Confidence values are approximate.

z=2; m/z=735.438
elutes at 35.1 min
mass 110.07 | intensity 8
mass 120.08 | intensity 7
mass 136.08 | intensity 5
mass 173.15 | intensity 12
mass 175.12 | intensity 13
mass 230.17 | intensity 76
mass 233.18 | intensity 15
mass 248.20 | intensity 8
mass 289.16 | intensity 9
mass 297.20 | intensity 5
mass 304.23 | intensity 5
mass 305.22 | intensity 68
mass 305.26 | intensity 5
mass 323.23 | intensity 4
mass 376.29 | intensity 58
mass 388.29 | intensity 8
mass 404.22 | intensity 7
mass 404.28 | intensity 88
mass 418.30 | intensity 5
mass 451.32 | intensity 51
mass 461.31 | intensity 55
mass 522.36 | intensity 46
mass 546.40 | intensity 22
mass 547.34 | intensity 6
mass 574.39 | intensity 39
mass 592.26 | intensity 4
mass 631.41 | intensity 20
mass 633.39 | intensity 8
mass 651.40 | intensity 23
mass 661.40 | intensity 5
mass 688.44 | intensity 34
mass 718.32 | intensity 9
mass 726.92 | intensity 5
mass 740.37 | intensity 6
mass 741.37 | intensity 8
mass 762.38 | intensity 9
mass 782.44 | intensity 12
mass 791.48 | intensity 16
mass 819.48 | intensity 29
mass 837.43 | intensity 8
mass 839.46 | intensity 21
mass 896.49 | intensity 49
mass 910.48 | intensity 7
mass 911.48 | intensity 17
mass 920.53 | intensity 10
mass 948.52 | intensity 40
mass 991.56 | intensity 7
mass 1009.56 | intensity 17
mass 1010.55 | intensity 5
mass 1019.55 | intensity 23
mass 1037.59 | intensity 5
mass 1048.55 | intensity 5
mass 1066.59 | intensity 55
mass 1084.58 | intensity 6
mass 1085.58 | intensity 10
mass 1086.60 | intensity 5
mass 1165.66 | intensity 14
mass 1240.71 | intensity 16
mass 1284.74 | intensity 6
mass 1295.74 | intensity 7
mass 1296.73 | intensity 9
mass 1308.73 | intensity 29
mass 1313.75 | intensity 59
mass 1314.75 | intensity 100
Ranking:
  [+304.2071]-VGLGGMEAK[+304.2071] (almost certain)
Chemical formula: C52[13C]14H114N12[15N]4O18S
Theoretical neutral mass: 1468.8569 Da
From protein: Delta-1-pyrroline-5-carboxylate synthase (Aldh18a1, Q9Z110)
Taxon: Mus musculus
Order not fixed by the main ion series: none
Marked peaks: whole tag (305.22); a1 (376.29); b1 (404.28); y1 (451.32); b2 (461.31); y2 (522.36); a3 (546.40); b3 (574.39); b4 (631.41); y3-H2O (633.39); y3 (651.40); b5 (688.44); prec-NH3(2+) (726.92); y4 (782.44); a6 (791.48); b6 (819.48); y5 (839.46); y6 (896.49); b7 (948.52); y7-H2O (991.56); y7 (1009.56); b8 (1019.55); y8 (1066.59)

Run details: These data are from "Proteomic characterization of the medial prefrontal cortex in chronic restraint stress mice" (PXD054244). In terms of species, the sample is from Mus musculus. Recorded for this sample: material: medial prefrontal cortex. The peptides result from digestion with trypsin. The mass spectrometer was Orbitrap Fusion Lumos.